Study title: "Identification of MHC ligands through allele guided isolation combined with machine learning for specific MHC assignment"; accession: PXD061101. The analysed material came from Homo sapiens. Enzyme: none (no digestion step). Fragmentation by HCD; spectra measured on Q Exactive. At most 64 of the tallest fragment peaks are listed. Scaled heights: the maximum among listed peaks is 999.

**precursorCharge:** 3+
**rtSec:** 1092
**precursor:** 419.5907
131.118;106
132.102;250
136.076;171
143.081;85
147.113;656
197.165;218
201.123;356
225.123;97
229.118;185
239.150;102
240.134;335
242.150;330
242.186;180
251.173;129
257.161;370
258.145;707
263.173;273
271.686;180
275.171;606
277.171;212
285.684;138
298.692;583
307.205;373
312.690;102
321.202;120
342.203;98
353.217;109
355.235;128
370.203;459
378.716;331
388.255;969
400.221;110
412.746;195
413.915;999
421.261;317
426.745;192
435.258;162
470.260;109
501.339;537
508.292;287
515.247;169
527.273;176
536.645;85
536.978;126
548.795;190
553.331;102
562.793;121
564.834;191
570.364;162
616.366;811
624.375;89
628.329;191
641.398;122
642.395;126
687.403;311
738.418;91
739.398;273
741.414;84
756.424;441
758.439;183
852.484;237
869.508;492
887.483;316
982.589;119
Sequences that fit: {"KIKEAADIIQK": 0.99}
Formula: C56H101N15O17; Calculated mass: 1255.7500 Da; Precursor error: +0.2 ppm; Share of listed intensity explained: 74%; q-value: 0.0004; Taxon: Homo sapiens; Order not shown by the fragments: none
Fragment annotation:
int. AA	143.081
y(1)	147.113
int. DI-CO	201.123
int. DI	229.118
int. IQ	242.150
b(2)	242.186
y(4)²⁺	251.173
y(2)-H2O	257.161
y(2)-NH3	258.145
y(2)	275.171
b(5)-NH3²⁺	277.171
b(5)²⁺	285.684
b(6)-NH3²⁺	312.690
b(6)²⁺	321.202
int. DII	342.203
int. IIQ	355.235
b(7)-NH3²⁺	370.203
b(7)²⁺	378.716
y(3)	388.255
int. KEAA	400.221
parent-NH3³⁺	413.915
b(8)-NH3²⁺	426.745
b(8)²⁺	435.258
int. DIIQ	470.260
y(4)	501.339
y(9)²⁺	508.292
b(5)-NH3	553.331
y(10)²⁺	564.834
b(5)	570.364
y(5)	616.366
b(6)-NH3	624.375
b(6)	641.398
y(6)	687.403
b(7)-H2O	738.418
b(7)-NH3	739.398
y(7)-NH3	741.414
b(7)	756.424
y(7)	758.439
b(8)-NH3	852.484
b(8)	869.508
y(8)	887.483
b(9)	982.589